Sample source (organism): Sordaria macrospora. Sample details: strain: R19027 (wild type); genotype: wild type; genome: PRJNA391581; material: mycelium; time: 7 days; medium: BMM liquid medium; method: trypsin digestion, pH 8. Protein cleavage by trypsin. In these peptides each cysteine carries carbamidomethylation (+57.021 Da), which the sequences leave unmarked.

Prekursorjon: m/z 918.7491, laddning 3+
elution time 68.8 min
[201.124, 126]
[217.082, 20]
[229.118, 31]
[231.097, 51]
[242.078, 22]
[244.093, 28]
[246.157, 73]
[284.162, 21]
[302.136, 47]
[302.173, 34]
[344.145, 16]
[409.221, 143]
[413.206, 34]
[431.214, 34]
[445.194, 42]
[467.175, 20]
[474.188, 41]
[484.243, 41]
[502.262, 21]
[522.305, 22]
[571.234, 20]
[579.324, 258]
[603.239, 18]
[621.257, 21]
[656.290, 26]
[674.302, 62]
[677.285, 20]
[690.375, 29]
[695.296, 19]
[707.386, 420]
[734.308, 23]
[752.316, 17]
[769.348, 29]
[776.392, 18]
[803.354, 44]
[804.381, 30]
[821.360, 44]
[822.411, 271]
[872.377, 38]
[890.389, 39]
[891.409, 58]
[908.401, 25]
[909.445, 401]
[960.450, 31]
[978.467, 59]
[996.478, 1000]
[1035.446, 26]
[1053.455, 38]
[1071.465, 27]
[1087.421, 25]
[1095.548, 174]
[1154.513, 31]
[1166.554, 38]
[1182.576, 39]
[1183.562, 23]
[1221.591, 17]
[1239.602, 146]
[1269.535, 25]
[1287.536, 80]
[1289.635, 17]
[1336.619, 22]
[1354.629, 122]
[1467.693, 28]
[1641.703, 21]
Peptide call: TVTEAGDFSYTDLDGSVSSN(+0.98)QGLYAR
Posterior probability: 0.98
Elemental formula: C117H176N30O47
Calculated mass: 2753.2304 Da
Error: -1.8 ppm
Explained intensity: 87%
Bonds covered: 20 of 25
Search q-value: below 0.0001
Species: Sordaria macrospora
Labelled peaks:
y2 246.157
y3 409.221
y4 522.305
y5 579.324
y6 707.386
y7 822.411
y8 909.445
y9 996.478
y10 1095.548
y11 1182.576
y12 1239.602
y13 1354.629
b2 201.124
b3 302.173
b4 431.214
b7 674.302
b8 821.360
b9 908.401
b10 1071.465
b12 1287.536
y9-H2O 978.467
y12-H2O 1221.591
y13-H2O 1336.619
b3-H2O 284.162
b4-H2O 413.206
b5-H2O 484.243
b7-H2O 656.290
b8-H2O 803.354
b9-H2O 890.389
b10-H2O 1053.455
b11-H2O 1154.513
b12-H2O 1269.535
b16-H2O 1641.703
internal-TD 217.082
internal-DL 229.118
internal-TE 231.097
internal-N(+0.98)Q 244.093
internal-TEA 302.136
internal-DLD 344.145
internal-TDLD 445.194
internal-SYTD 467.175